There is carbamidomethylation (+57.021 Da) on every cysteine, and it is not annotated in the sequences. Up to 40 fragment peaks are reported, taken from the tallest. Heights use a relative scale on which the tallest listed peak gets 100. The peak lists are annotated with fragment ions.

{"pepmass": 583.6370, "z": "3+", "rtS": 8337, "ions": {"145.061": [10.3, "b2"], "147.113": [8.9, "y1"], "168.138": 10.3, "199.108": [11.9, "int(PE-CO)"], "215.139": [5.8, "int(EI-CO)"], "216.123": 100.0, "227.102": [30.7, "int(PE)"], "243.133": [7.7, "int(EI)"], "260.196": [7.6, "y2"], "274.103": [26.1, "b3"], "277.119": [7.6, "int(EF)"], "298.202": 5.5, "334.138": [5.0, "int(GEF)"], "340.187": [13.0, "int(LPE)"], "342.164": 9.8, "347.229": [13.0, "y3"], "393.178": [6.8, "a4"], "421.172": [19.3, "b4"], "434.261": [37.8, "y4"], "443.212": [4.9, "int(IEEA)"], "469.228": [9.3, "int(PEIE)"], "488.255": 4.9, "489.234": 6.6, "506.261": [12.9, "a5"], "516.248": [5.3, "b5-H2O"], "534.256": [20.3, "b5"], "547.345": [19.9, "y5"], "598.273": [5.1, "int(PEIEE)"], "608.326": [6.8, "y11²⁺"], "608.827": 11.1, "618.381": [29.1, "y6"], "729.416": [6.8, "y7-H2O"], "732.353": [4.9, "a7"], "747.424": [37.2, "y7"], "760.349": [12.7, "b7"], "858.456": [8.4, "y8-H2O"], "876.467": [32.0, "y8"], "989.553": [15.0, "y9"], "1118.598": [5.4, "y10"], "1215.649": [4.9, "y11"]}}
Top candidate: SGEFLPEIEEAISSLK
Confidence in the match: very high, 99%
Molecular formula: C78H125N17O28
Error: +0.7 ppm
Bond coverage: 14 of 15
Protein match: Survival protein SurA (surA, Q6MRQ7)
Position in protein: 225-240
Protein's organism: Bdellovibrio bacteriovorus
Neutral mass: 1747.889 Da
Order taken from the database: S1-G2

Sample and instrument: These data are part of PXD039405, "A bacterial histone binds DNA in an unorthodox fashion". Conditions of this sample: organism: Bdellovibrio bacteriovorus; material: cells; extract: whole cell extract; method: Q Exactive, HCD, 120 min gradient. The digestion used trypsin. Peptide fragmentation: HCD.